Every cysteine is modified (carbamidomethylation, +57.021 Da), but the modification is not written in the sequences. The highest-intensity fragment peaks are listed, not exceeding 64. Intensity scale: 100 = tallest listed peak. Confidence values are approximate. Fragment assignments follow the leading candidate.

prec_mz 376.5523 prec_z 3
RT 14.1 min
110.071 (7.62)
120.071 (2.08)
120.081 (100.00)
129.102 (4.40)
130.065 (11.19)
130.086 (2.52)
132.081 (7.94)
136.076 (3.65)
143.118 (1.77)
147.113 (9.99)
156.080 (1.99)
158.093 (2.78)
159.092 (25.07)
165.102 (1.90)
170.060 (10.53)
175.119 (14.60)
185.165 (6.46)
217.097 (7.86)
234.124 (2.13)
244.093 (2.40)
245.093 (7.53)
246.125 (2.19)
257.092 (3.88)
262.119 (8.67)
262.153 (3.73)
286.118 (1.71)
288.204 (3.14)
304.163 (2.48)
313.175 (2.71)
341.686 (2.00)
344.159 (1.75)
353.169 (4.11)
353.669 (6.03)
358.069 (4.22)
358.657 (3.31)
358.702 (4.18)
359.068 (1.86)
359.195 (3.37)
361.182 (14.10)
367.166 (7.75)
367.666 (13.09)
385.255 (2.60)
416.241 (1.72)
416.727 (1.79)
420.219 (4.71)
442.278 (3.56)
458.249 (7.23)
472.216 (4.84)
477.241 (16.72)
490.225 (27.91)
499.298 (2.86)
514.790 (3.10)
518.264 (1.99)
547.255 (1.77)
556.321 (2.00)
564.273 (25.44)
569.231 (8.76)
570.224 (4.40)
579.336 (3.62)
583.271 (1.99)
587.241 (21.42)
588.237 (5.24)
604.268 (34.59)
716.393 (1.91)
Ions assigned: 175.119 [y1+ +R] | 442.278 [y4+ +VAP] | 579.336 [y5+ +H] | 716.393 [y6+ +H] | 358.702 [y6++] | 458.249 [y8++ +AQ] | 514.790 [y9++ +I] | 158.093 [y1-NH3+] | 185.165 [a2+] | 110.071 [imm H]
Sequence: VIAQHHVAPR - fairly high
Monoisotopic mass: 1126.6360 Da
Error: -0.8 ppm
Bond coverage: 6 of 9
Protein: F-box only protein 50 (NCCRP1, Q6ZVX7)
Species: Homo sapiens
Residues whose order the peaks leave open: A3-Q4, V7-P9

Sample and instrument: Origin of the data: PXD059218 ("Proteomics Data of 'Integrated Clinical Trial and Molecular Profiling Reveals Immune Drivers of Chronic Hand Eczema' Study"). The sample under study is from Homo sapiens. Sample conditions: material: skin. The proteins had been digested by trypsin. The peptide ions were fragmented by HCD; the mass spectrometer was Orbitrap Exploris 480.